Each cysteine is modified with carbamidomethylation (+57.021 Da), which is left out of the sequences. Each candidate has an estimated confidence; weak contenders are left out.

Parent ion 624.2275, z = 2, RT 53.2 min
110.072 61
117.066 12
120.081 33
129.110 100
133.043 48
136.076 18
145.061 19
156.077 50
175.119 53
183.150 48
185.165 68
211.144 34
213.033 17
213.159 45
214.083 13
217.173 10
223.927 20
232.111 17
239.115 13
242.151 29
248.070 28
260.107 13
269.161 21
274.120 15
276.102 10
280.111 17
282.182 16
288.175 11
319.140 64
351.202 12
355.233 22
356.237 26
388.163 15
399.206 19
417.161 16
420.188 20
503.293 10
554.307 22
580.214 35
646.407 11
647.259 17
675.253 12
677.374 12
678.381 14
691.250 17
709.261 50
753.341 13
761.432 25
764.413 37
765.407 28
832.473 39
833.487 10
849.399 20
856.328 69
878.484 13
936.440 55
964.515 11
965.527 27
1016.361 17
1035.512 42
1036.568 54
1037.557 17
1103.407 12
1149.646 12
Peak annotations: {"immonium H": 110.07, "a_2": 117.07, "immonium F": 120.08, "immonium C(cam)": 133.04, "immonium Y": 136.08, "b_2": 145.06, "b_3-H2O": 214.08, "y_2": 319.14, "y_3": 420.19, "y_4": 580.21, "y_5-H2O": 691.25, "y_5": 709.26, "y_6": 856.33, "y_7": 1016.36}
Peptide candidates:
#1 GSSCFECTHY (99%)
Mods: only the fixed ones
Chemical formula: C51H70N14O19S2
Calculated monoisotopic mass: 1246.4383 Da
Cleavages seen: 7 of 9
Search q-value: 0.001
Protein: Catechol O-methyltransferase (COMT, P21964)
Protein positions: 235-244
Protein's organism: Homo sapiens

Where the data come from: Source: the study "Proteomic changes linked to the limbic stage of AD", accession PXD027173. The sample analysed here came from Homo sapiens. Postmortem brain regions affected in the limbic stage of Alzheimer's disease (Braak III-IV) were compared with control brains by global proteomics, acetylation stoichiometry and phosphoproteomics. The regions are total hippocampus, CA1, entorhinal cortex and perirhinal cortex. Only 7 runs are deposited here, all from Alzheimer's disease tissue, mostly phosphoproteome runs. Conditions of this sample: material: brain tissue, entorhinal cortex; clinical group: Alzheimer's disease (Braak stage III-IV); extract: NAS-d3 chemical acetylation, unenriched peptides (global proteome and acetylome). Protein digestion was performed with trypsin. Measured on Q Exactive HF (HCD).